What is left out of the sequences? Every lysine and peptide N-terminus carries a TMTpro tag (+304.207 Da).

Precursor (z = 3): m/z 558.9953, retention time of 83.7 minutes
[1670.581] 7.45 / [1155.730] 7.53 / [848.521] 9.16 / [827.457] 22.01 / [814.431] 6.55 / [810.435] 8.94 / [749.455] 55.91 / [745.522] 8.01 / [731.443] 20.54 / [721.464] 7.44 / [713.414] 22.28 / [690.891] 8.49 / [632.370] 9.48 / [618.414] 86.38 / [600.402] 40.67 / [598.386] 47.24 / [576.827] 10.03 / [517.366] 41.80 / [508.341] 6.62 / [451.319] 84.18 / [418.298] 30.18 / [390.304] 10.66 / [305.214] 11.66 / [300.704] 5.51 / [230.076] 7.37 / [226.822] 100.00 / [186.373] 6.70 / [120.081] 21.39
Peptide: LVTMVNDFK
Match probability: 0.99
PTMs: only the fixed ones | Molecular formula: C64[13C]14H129N13[15N]4O20S | Share of listed intensity explained: 75% | Observed mass: 1673.964 Da | Residues the ladder does not order: none
Matched peaks: y1 = 451.319 | y2 = 598.386 | y3 = 713.414 | y4 = 827.457 | b1 = 418.298 | b2 = 517.366 | b3 = 618.414 | b4 = 749.455 | b5 = 848.521 | y4-NH3 = 810.435 | b3-H2O = 600.402 | b4-H2O = 731.443 | a1 = 390.304 | a4 = 721.464 | internal ND = 230.076 | F immonium = 120.081 | tag ion = 305.214

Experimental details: enzyme=trypsin. Acquisition instrument: Orbitrap Fusion Lumos.